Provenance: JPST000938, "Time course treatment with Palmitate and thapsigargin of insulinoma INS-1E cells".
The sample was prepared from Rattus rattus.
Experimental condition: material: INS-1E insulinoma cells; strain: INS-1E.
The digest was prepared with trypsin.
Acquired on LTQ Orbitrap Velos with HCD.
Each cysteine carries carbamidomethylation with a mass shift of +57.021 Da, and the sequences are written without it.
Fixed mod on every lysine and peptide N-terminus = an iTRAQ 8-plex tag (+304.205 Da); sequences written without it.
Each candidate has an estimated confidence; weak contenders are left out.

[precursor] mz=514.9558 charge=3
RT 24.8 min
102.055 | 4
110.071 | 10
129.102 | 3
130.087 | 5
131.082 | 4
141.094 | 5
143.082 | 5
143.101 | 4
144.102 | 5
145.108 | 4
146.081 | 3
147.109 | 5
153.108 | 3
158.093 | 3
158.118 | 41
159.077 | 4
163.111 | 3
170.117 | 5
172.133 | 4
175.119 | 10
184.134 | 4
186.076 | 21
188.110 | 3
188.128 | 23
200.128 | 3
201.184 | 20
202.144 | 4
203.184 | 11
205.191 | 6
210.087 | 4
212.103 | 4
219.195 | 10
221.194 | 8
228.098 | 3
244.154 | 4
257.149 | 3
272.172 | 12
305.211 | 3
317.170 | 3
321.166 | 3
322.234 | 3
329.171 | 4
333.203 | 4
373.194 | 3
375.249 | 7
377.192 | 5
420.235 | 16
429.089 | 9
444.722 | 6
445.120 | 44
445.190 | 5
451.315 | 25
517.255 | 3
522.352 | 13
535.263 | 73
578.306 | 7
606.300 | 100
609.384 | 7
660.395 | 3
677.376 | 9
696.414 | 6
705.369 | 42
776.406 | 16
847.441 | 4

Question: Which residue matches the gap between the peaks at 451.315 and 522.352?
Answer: Peak-to-peak difference 71.037; matches alanine (A), residue mass 71.037.

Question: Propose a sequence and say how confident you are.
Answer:
  DDAVAASSAK, probability 99%

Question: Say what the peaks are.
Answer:
mz,ion
606.300,b3
535.263,b2
705.369,b4
451.315,y1
420.235,b1
776.406,b5
522.352,y2
677.376,a4
578.306,a3
609.384,y3
696.414,y4
143.082,internal AA
847.441,b6
131.082,internal AS-CO
159.077,internal AS
305.211,intact tag
517.255,b2-H2O

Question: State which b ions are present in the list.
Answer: b1, b2, b3, b4, b5 and b6.

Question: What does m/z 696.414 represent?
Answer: m/z 696.414 represents y4, namely the last 4 residues (SSAK), charge 1+.

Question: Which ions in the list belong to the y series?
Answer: y1, y2, y3 and y4.